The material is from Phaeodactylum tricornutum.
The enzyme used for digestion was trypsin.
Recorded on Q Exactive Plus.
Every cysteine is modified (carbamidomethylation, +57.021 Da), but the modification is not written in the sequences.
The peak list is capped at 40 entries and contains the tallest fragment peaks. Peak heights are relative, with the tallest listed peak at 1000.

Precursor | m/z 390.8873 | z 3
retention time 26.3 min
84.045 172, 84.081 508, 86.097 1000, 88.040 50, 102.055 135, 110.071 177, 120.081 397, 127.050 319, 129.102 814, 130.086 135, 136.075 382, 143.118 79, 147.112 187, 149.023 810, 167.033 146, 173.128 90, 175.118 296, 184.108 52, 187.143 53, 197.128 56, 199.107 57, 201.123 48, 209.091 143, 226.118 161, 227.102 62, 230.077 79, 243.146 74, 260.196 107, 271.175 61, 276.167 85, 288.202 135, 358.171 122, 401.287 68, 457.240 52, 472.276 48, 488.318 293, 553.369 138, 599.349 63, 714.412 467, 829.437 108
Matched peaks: y1 +R 175.118, y2 +L 288.202, y3 +L 401.287, y4 +S 488.318, y6 +PE 714.412, y7 +D 829.437, b4 457.240, y2-NH3 271.175, y5-H2O 599.349, internal-NKD 358.171, immonium E-H2O 84.045, immonium K-NH3 84.081, immonium L/I 86.097, immonium D 88.040, immonium E 102.055
Top candidate: VNKDPESLLR, 0.99
Calculated monoisotopic mass: 1169.6404 Da; Error: -0.3 ppm; Intensity explained: 43%; Backbone bonds with an ion: 6 of 9; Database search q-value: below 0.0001; Precursor neutral mass: 1169.640 Da